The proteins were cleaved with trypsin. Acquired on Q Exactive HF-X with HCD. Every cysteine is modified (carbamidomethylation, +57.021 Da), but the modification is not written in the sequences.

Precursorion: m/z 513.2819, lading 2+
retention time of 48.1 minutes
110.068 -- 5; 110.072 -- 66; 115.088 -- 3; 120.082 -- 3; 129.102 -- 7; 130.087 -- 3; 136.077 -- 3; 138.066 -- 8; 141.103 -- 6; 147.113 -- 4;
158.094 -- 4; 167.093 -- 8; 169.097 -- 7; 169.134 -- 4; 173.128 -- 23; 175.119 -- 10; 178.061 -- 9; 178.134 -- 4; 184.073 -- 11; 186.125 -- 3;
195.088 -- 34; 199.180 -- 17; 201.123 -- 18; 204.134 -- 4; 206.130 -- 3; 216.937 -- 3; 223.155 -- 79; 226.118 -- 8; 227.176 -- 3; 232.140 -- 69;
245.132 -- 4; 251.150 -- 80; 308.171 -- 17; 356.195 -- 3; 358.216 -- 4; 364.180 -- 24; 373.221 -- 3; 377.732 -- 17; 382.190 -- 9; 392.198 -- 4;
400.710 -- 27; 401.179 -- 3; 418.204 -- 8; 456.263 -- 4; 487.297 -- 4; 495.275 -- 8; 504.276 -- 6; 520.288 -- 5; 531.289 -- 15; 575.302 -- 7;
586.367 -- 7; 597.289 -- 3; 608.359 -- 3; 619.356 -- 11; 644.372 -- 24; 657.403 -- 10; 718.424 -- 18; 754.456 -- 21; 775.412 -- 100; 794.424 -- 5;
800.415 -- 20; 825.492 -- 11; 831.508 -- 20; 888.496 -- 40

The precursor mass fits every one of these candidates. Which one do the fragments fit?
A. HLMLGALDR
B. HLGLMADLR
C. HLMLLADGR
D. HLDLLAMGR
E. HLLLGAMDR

HLMLLADGR, labeled C.

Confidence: 0.99
Ions assigned: 110.072 H immonium, 158.094 y1-NH3+, 175.119 y1+, 199.180 int LL-CO, 223.155 a2+, 227.176 int LL, 232.140 y2+, 245.132 int LM, 251.150 b2+, 358.216 int LML, 364.180 b3-H2O+, 382.190 b3+, 401.179 y4-NH3+, 418.204 y4+, 495.275 b4+, 504.276 parent-H2O++, 531.289 y5+, 608.359 b5+, 644.372 y6+, 775.412 y7+, 794.424 b7+, 888.496 y8+
Likely also present: SIAPAVNVVR, 2+, precursor 513.31. Ions: 201.123 b2+, 487.297 y4+, 586.367 y5+, 657.403 y6+, 754.456 y7+, 825.492 y8+